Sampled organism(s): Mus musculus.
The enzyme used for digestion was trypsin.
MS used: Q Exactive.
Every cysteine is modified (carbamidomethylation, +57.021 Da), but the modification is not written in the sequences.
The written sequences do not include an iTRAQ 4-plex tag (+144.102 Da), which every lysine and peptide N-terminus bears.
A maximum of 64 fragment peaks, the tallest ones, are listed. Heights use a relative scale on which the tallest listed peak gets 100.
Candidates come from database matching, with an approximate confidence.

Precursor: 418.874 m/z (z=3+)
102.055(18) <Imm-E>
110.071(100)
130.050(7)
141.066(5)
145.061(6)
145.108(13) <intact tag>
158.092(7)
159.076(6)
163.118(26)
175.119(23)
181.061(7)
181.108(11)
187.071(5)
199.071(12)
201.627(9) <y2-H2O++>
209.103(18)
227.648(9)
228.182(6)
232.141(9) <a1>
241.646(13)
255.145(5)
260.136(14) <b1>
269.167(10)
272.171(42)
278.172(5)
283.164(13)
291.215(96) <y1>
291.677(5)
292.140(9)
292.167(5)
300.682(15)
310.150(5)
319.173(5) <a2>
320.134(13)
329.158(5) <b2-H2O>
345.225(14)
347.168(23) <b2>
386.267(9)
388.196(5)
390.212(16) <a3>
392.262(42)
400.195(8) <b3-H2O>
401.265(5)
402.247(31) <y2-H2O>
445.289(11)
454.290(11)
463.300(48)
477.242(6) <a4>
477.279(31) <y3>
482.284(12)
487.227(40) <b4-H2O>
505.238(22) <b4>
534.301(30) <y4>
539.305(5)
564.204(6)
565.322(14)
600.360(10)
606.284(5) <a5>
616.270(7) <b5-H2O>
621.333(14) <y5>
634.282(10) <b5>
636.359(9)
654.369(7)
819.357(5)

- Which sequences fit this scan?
  DSASESGGEK, almost certain

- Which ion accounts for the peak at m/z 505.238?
  m/z 505.238 is assigned as b4, that is, the first 4 residues (DSAS), charge 1+.

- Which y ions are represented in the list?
  y1, y3, y4 and y5.